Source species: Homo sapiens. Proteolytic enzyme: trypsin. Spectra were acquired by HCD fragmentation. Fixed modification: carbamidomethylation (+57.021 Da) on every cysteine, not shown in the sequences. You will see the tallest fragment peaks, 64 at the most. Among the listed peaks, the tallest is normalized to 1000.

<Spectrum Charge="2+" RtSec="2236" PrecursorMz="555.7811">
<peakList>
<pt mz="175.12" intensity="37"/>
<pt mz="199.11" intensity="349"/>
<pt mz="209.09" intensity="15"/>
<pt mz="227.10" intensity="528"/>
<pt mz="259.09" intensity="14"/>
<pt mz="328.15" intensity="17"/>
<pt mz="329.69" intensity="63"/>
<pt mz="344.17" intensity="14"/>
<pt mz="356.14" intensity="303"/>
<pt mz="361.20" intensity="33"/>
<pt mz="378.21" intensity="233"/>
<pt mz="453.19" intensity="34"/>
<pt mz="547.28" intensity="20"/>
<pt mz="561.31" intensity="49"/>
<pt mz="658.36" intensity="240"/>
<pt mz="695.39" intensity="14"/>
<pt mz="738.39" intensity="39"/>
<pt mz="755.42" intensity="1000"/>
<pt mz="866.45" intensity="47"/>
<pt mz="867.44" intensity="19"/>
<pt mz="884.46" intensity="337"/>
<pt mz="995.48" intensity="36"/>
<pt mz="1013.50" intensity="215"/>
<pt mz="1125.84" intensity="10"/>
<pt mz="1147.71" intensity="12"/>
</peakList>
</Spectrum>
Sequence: PEEPPSIWR
How sure: firm
Mods: none; Monoisotopic mass: 1109.5506 Da; Error: -2.6 ppm; Bond coverage: 7 of 8; From protein: DNA-directed primase/polymerase protein (PRIMPOL, Q96LW4); Measured neutral mass: 1109.548 Da; Residues whose order the peaks leave open: S6-I7
Explained peaks:
mz,ion
175.12,y1
361.20,y2
561.31,y4
658.36,y5
329.69,y5^2
755.42,y6
378.21,y6^2
884.46,y7
1013.50,y8
227.10,b2
356.14,b3
453.19,b4
344.17,y2-NH3
738.39,y6-NH3
866.45,y7-H2O
867.44,y7-NH3
995.48,y8-H2O
209.09,b2-H2O
199.11,a2
328.15,a3
259.09,int EE